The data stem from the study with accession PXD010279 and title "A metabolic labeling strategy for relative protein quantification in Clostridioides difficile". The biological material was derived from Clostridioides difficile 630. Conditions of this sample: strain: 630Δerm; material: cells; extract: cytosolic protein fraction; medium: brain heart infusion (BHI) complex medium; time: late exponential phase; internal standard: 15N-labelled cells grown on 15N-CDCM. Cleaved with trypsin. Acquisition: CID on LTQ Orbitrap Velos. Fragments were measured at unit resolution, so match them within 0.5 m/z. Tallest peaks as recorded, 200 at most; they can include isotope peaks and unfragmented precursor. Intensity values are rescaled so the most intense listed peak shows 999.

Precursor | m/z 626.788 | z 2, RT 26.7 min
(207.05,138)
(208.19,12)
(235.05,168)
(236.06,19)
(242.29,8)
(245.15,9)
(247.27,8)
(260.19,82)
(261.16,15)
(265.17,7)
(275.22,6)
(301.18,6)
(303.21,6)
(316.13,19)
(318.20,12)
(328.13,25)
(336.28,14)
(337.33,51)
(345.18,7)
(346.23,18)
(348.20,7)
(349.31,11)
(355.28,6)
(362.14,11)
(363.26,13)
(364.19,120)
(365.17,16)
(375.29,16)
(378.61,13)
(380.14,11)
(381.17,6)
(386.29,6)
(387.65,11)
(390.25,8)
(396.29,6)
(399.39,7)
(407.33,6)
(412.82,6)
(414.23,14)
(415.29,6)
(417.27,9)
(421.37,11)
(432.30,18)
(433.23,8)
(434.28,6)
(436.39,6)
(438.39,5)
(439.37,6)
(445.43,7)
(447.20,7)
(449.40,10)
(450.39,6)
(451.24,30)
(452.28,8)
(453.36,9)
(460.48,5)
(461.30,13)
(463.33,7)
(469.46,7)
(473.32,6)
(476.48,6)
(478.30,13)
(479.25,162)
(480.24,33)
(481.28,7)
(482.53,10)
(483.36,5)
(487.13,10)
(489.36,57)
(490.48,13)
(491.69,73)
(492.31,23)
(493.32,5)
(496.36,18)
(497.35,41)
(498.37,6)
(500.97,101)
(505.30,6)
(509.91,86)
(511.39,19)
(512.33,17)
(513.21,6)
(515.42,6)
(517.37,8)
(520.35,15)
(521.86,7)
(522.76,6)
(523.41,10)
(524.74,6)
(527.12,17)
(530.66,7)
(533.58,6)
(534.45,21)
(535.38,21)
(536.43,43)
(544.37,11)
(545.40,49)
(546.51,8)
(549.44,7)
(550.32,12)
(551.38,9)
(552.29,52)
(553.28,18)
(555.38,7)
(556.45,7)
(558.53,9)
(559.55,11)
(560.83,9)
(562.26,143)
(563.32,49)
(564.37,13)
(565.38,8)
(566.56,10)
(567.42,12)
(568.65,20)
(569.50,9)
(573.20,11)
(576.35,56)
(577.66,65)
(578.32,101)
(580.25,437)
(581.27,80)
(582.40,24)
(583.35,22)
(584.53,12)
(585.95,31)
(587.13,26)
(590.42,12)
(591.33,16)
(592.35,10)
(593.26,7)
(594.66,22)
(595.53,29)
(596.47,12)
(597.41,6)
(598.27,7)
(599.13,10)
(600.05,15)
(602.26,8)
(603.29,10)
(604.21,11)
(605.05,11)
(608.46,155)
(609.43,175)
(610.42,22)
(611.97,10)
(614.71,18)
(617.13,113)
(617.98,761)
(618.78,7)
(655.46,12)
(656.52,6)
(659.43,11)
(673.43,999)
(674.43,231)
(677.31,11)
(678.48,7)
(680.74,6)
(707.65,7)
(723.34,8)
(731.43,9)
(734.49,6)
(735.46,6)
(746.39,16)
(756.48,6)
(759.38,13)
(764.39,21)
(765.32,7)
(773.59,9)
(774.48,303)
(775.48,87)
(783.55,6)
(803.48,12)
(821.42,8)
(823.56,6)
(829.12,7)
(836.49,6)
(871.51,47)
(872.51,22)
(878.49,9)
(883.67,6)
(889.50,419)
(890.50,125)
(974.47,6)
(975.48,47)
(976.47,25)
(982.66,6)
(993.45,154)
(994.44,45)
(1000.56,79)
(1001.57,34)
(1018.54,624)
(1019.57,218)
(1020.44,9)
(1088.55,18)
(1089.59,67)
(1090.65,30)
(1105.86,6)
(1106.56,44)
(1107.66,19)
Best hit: YAEDTPSGGDIK
P(correct): 0.99
Alternatives: nothing close
Mods: none | Intensity explained: 72% | Bond coverage: 9 of 11 | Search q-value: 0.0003 | Source protein: Calcium-binding adhesion protein (CD630_27970, Q183N3) | Position in protein: 1073-1084 | Taxon: Clostridioides difficile | Observed mass: 1251.561 Da
Explained peaks:
207.05,a2
235.05,b2
260.19,y2
337.33,y7^2
364.19,b3
365.17,b3 iso1
451.24,a4
479.25,b4
480.24,b4 iso1
489.36,y5
490.48,y5 iso1
500.97,y10-H2O^2
509.91,y10^2
545.40,y11^2
552.29,a5
562.26,b5-H2O
563.32,b5-H2O iso1
576.35,y6
580.25,b5
581.27,b5 iso1
617.98,p-H2O^2
673.43,y7
674.43,y7 iso1
764.39,b7
765.32,b7 iso1
774.48,y8
775.48,y8 iso1
871.51,y9-H2O
889.50,y9
890.50,y9 iso1
975.48,b10-H2O
976.47,b10-H2O iso1
993.45,b10
994.44,b10 iso1
1000.56,y10-H2O
1018.54,y10
1019.57,y10 iso1
1089.59,y11
1090.65,y11 iso1
1106.56,b11
1107.66,b11 iso1